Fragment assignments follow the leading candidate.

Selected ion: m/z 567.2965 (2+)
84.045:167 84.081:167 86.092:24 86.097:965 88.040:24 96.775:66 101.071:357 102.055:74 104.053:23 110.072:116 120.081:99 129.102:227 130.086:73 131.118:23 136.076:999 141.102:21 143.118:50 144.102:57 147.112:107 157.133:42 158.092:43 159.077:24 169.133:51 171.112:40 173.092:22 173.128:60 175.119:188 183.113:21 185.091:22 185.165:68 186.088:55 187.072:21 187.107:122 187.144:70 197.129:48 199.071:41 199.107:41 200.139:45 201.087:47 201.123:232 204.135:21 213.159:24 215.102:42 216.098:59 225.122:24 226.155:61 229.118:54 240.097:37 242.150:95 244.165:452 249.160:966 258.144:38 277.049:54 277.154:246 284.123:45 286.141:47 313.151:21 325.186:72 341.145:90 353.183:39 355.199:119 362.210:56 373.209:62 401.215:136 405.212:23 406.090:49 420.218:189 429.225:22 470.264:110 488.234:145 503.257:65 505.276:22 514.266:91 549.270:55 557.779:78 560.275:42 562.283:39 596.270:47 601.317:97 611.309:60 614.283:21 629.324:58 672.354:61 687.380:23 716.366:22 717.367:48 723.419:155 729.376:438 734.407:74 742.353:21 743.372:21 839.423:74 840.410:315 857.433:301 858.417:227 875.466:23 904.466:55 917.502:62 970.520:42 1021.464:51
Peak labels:
84.045: imm(E-H2O)
84.081: imm(K-NH3)
86.097: imm(L/I)
88.040: imm(D)
101.071: imm(Q)
102.055: imm(E)
129.102: y1-H2O+
130.086: y1-NH3+
136.076: imm(Y)
147.112: y1+
158.092: internal-QG-CO
186.088: internal-QG
201.123: internal-ID-CO
226.155: y2-H2O+
229.118: internal-ID
242.150: internal-LQ
244.165: y2+
249.160: a2+
277.154: b2+
355.199: y3-H2O+
373.209: y3+
405.212: b3+
420.218: y8-H2O++
429.225: y8++
488.234: y4+
601.317: y5+
629.324: b6-NH3+
672.354: y6+
729.376: y7+
743.372: b7-H2O+
839.423: y8-H2O+
840.410: y8-NH3+
857.433: y8+
970.520: y9+
Proposed peptides:
1. YLQGAIDEPK (0.99)
Monoisotopic mass: 1132.5764 Da
Precursor mass error: +1.8 ppm
Matched intensity: 66%
Cleavages seen: 9 of 9
Measured neutral mass: 1132.578 Da
Termini: one end was not made by the enzyme
Order not shown by the fragments: none

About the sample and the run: Protease for the digest: trypsin. Which instrument and fragmentation? Q Exactive and HCD.